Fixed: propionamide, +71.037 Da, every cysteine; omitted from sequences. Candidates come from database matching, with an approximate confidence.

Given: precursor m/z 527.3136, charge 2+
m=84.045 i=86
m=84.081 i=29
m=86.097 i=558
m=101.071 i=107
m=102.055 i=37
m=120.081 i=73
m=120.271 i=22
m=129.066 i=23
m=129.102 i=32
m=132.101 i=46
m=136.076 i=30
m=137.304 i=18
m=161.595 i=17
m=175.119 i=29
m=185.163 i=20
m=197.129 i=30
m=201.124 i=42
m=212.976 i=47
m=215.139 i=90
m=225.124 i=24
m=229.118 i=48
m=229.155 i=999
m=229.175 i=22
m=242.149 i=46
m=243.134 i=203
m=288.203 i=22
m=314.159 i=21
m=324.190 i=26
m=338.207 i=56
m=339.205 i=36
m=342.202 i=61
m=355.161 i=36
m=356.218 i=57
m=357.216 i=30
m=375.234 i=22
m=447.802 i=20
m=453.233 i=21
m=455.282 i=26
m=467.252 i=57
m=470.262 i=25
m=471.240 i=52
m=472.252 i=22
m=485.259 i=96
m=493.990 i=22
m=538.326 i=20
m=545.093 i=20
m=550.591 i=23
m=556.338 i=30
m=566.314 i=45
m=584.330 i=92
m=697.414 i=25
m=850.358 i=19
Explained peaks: 132.101 y(1); 229.155 y(2); 357.216 y(3); 243.134 b(2); 356.218 b(3); 485.259 b(4); 584.330 b(5); 697.414 b(6); 339.205 y(3)-H2O; 225.124 b(2)-H2O; 338.207 b(3)-H2O; 467.252 b(4)-H2O; 566.314 b(5)-H2O; 102.055 a(1); 215.139 a(2); 556.338 a(5); 201.124 internal EV-CO; 229.118 internal EV; 242.149 internal LQ; 324.190 internal IEV-H2O; 342.202 internal IEV; 470.262 internal EVLQ; 84.045 immonium E-H2O; 86.097 immonium L/I; 101.071 immonium Q
Call: ELIEVLQPL, probability 0.99
Calculated monoisotopic mass: 1052.6118 Da
Precursor error: +0.8 ppm
Matched intensity: 80%
Cleavages seen: 7 of 8
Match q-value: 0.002
Protein's organism: Bos taurus
Measured neutral mass: 1052.613 Da
Specificity: one end was not made by the enzyme
Order taken from the database: E1-L2

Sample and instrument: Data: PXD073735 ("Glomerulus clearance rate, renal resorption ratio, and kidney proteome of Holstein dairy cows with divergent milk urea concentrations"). The biological source of the sample is Bos taurus. The sample: strain: German Holstein; material: kidney cortex and medulla; medium: total mixed ration, 15% crude protein. Proteolysis: trypsin. Analysis was carried out on Q Exactive HF.